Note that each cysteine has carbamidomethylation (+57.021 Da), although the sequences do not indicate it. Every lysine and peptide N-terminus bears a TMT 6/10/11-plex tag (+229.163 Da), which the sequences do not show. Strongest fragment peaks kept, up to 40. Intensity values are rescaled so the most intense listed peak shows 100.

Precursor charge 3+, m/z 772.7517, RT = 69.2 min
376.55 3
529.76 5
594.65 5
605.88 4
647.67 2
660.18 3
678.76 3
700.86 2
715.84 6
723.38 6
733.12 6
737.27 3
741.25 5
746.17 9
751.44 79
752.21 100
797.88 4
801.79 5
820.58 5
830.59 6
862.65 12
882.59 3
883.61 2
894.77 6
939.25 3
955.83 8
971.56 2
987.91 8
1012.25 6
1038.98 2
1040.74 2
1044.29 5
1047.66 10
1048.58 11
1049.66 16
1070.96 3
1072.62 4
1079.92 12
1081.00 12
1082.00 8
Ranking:
* LGEGEGSM(ox)TKEEFAK 0.90
Molecular formula: C92[13C]12H169N20[15N]3O33S | Calculated monoisotopic mass: 2315.2287 Da | Error: +2.0 ppm | Bond coverage: 7 of 14 | Protein: Sorting nexin-5 (SNX5, Q9Y5X3) | Taxon: Homo sapiens | Observed mass: 2315.233 Da | Residues the ladder does not order: G2-E3, G4-E5, G6-K10, F13-A14
Fragment assignments:
y14(2+) 987.91
y12(2+) 894.77
b5 715.84
b10(2+) 733.12
y10(2+) 801.79
b3 529.76
y3 594.65
b11(2+) 797.88
y1 376.55

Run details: The sample originates from Homo sapiens. Experimental condition: run type: fraction series; material: hiPSC-derived pancreatic endocrine cells and adult pancreatic islets (mixed in TMT pool); extract: basic pH reversed-phase peptide fraction. Proteolysis was carried out with trypsin. How were the spectra acquired? On Orbitrap Fusion, using CID. Low-resolution MS/MS; allow 0.5 m/z on fragment masses.